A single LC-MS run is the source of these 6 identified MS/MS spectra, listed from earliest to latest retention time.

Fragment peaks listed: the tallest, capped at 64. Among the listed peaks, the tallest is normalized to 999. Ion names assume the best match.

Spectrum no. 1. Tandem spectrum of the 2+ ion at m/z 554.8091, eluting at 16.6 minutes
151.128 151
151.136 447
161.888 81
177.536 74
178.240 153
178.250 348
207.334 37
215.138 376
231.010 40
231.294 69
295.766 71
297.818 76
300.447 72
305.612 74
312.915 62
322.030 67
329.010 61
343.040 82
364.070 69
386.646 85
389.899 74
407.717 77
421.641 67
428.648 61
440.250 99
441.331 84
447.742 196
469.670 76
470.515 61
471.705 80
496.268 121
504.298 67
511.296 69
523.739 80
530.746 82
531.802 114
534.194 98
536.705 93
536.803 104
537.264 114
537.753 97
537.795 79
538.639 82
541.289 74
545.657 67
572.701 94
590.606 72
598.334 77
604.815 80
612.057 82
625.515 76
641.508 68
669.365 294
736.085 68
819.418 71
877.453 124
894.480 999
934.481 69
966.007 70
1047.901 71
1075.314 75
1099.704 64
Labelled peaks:
- y2, 215.138
- y4, 440.250
- b5, 598.334
- b6, 669.365
- b8, 894.480
- b8++, 447.742
- b9++, 496.268
- b8-NH3, 877.453
Proposed sequence: KRSPEAPQPV
Est. probability: 90%
Monoisotopic mass: 1107.6037 Da | Error: -0.0 ppm | Observed mass: 1107.604 Da

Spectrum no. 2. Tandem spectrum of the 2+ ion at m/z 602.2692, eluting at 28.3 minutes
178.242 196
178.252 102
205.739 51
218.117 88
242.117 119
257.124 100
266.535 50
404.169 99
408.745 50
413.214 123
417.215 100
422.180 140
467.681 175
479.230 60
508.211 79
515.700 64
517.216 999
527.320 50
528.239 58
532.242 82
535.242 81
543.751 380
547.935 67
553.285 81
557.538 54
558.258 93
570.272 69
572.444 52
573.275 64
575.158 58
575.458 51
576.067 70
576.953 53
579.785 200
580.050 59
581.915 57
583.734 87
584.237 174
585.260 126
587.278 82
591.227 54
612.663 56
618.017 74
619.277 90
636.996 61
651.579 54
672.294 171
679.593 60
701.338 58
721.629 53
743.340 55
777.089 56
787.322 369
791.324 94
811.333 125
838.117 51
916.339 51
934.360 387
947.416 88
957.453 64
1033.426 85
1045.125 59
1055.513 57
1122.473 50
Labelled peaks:
- y2, 257.124
- y4, 413.214
- y5, 528.239
- y6, 585.260
- y7, 672.294
- y8, 787.322
- y9, 934.360
- y9++, 467.681
- y10, 1033.426
- y10++, 517.216
- b4, 417.215
- b5, 532.242
- b6, 619.277
- b8, 791.324
- b10, 947.416
- y9-H2O, 916.339
- y10-H2O++, 508.211
- precursor-CH4SO++, 570.272
Proposed sequence: GIVM[Oxidation]DSGDGVTH
Est. probability: 99%
Monoisotopic mass: 1202.5238 Da | Error: +0.1 ppm | Observed mass: 1202.524 Da

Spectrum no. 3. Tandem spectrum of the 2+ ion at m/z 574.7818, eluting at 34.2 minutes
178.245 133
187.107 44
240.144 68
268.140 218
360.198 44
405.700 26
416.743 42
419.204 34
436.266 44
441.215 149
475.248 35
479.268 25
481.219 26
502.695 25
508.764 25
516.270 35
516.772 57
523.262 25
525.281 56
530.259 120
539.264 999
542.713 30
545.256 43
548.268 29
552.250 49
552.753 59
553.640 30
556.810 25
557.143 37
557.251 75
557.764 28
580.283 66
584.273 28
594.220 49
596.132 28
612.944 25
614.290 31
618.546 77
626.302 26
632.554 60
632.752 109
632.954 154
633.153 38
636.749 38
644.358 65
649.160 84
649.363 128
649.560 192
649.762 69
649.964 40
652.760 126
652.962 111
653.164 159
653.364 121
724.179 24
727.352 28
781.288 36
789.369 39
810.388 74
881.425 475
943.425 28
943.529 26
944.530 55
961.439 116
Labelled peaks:
- y4, 360.198
- y5, 523.262
- y6, 580.283
- y7, 727.352
- y9, 881.425
- y9++, 441.215
- b2, 268.140
- b6, 626.302
- b7, 789.369
- b10++, 530.259
- b5-NH3, 552.250
- a2, 240.144
Proposed sequence: [Gln->pyro-Glu]-QRPGFGYGGRA
Est. probability: 99%
Monoisotopic mass: 1147.5523 Da | Error: -2.8 ppm | Observed mass: 1147.549 Da

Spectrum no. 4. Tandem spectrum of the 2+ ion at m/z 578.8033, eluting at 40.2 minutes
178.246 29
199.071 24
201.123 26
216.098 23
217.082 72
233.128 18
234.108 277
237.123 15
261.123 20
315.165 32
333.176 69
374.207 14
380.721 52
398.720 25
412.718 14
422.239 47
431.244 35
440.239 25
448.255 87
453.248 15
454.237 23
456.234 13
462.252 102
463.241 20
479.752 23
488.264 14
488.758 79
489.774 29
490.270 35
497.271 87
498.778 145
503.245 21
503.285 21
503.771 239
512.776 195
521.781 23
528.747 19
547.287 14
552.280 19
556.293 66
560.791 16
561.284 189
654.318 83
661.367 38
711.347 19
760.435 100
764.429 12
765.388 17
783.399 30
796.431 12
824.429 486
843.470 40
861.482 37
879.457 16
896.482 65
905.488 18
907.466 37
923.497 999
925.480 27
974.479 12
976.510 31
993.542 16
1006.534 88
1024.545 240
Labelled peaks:
- y2, 234.108
- y7, 783.399
- y8, 896.482
- y9, 993.542
- y9++, 497.271
- b2, 261.123
- b3, 374.207
- b4, 503.245
- b8, 923.497
- b8++, 462.252
- b9, 1024.545
- b9++, 512.776
- y2-H2O, 216.098
- y2-NH3, 217.082
- y7-H2O, 765.388
- y8-NH3, 879.457
- y9-NH3, 976.510
- y9-H2O++, 488.264
- y9-NH3++, 488.758
- b8-H2O, 905.488
- b8-H2O++, 453.248
- b9-H2O, 1006.534
- b9-H2O++, 503.771
- a2, 233.128
Proposed sequence: YPIEHGIITN
Est. probability: 95%
Monoisotopic mass: 1155.5924 Da | Error: -0.3 ppm | Observed mass: 1155.592 Da

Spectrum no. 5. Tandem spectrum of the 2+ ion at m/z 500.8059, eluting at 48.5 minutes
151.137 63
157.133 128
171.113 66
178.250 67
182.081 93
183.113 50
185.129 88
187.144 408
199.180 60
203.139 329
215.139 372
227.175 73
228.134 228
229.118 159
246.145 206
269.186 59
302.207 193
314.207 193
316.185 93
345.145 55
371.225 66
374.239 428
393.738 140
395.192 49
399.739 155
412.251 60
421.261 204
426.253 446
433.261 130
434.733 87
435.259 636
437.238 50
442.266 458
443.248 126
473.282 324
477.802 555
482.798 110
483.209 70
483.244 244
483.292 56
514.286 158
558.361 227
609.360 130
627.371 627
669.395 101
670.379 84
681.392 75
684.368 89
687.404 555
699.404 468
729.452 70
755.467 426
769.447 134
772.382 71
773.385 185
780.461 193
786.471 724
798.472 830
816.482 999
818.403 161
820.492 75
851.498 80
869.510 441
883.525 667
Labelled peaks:
- y2, 203.139
- y3, 302.207
- y7, 729.452
- y8, 816.482
- b2, 185.129
- b7, 699.404
- b8, 798.472
- b8++, 399.739
- b9, 869.510
- b9++, 435.259
- b7-H2O, 681.392
- b8-H2O, 780.461
- b9-H2O, 851.498
- b9-H2O++, 426.253
- a2, 157.133
Proposed sequence: ALSKEGIVAL
Est. probability: 95%
Monoisotopic mass: 999.5964 Da | Error: +0.8 ppm | Observed mass: 999.597 Da
Likely interfering peptide: TLVEAIKQV [z=2] - b2 215.139, y2 246.145, b3 314.207, y3 374.239, b4 443.248, b5 514.286, y5 558.361, b6 627.371, y6 687.404, b7 755.467, y7 786.471, b8 883.525

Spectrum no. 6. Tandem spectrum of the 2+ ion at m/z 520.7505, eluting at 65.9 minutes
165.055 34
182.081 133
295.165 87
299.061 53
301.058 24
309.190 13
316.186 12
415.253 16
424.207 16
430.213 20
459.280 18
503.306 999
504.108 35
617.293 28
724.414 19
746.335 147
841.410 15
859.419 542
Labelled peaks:
- y1, 182.081
- y2, 295.165
- y3, 424.207
- b6, 617.293
- b7, 746.335
- b8, 859.419
- b8-H2O, 841.410
Proposed sequence: FPEGSVELY
Est. probability: 90%
Monoisotopic mass: 1039.4862 Da | Error: +0.2 ppm | Observed mass: 1039.486 Da

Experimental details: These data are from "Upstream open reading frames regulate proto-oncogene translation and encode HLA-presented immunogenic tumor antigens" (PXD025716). The sample derives from Homo sapiens. Recorded for this sample: material: CD34-enriched hematopoietic progenitor cells from mobilized blood; clinical group: benign (no hematological malignancy); extract: HLA class I peptides (W6/32 immunoaffinity); method: nano-LC-MS/MS, Orbitrap Fusion Lumos, CID, positive. These peptides were analyzed without prior protease digestion. Fragmentation type: CID.